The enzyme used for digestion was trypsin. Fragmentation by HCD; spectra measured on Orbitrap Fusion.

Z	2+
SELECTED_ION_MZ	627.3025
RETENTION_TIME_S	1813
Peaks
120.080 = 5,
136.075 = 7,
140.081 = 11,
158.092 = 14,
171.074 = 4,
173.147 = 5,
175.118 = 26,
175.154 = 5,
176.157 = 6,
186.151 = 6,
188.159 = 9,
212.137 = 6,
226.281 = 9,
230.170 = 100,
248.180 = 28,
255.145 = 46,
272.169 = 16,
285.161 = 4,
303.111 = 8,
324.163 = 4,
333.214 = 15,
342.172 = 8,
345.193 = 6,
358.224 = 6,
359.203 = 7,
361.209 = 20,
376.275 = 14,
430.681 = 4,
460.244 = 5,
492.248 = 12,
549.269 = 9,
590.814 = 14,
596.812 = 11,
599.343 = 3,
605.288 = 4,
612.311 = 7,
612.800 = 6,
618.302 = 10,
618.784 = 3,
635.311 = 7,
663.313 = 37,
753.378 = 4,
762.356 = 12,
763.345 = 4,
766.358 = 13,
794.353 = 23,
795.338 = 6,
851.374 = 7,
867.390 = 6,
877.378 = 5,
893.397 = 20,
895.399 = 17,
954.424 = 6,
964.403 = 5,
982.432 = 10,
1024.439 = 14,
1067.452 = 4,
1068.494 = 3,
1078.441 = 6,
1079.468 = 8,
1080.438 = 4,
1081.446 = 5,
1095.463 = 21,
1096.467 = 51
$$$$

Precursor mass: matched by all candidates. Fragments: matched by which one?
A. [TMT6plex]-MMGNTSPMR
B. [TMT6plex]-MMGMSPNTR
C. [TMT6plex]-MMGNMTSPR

C, sequence [TMT6plex]-MMGNMTSPR.

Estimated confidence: 99%
Fragment annotation: 158.092 is y1-NH3, 175.118 is y1, 230.170 is intact tag, 255.145 is y2-NH3, 272.169 is y2, 303.111 is internal-MGN, 333.214 is a1, 342.172 is y3-NH3, 359.203 is y3, 361.209 is b1, 460.244 is y4, 492.248 is b2, 549.269 is b3, 618.302 is prec-H2O++, 618.784 is prec-NH3++, 663.313 is b4, 762.356 is y7, 766.358 is a5, 794.353 is b5, 893.397 is y8, 895.399 is b6, 982.432 is b7